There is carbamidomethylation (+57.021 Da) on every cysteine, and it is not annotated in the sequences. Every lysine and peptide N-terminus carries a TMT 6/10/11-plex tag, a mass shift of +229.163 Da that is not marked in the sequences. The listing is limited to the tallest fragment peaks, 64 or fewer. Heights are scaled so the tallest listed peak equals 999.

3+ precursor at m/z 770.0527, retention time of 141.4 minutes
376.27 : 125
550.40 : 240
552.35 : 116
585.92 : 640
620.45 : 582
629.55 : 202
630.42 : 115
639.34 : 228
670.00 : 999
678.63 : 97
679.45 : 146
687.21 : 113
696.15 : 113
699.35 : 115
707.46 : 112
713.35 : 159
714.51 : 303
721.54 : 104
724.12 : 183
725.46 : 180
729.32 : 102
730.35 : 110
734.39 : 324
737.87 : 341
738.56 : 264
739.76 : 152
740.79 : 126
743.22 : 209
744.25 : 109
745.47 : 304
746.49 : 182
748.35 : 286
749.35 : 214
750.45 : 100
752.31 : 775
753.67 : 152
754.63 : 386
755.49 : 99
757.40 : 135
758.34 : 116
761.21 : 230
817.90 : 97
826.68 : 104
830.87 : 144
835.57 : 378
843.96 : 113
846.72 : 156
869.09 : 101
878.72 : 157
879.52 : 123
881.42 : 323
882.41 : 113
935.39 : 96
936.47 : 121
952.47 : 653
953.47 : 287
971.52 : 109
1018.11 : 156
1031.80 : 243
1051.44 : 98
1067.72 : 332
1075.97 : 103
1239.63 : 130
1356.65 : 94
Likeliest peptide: LVGMDPEQASVANQSDYVR
How sure: highly likely, 90%
PTMs: only the fixed ones; Precursor error: -0.2 ppm; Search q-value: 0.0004; Taxon: Mus musculus
Peak annotations:
376.27 : 125 ?
550.40 : 240 ?
552.35 : 116 y4+
585.92 : 640 b9++
620.45 : 582 b10-H2O++
629.55 : 202 b10++
630.42 : 115 ?
639.34 : 228 y5+
670.00 : 999 ?
678.63 : 97 ?
679.45 : 146 ?
687.21 : 113 ?
696.15 : 113 ?
699.35 : 115 ?
707.46 : 112 ?
713.35 : 159 ?
714.51 : 303 b12++
721.54 : 104 ?
724.12 : 183 ?
725.46 : 180 ?
729.32 : 102 ?
730.35 : 110 ?
734.39 : 324 ?
737.87 : 341 ?
738.56 : 264 ?
739.76 : 152 ?
740.79 : 126 ?
743.22 : 209 ?
744.25 : 109 ?
745.47 : 304 b5+
746.49 : 182 b5+ isotope
748.35 : 286 ?
749.35 : 214 ?
750.45 : 100 ?
752.31 : 775 ?
753.67 : 152 ?
754.63 : 386 ?
755.49 : 99 ?
757.40 : 135 ?
758.34 : 116 ?
761.21 : 230 ?
817.90 : 97 ?
826.68 : 104 b14-H2O++
830.87 : 144 ?
835.57 : 378 b14++
843.96 : 113 ?
846.72 : 156 ?
869.09 : 101 ?
878.72 : 157 ?
879.52 : 123 ?
881.42 : 323 y7+
882.41 : 113 y7+ isotope
935.39 : 96 y8-NH3+
936.47 : 121 b16++
952.47 : 653 y8+
953.47 : 287 ?
971.52 : 109 b7+
1018.11 : 156 b17++
1031.80 : 243 ?
1051.44 : 98 y9+
1067.72 : 332 b18++
1075.97 : 103 ?
1239.63 : 130 b10-H2O+
1356.65 : 94 b11+

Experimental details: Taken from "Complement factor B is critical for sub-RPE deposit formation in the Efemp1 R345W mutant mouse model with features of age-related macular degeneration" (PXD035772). Sample organism: Mus musculus. Proteins were proteolysed with trypsin. The spectra come from Orbitrap Fusion Lumos, and fragmentation was by CID. Fragments were measured at unit resolution, so match them within 0.5 m/z.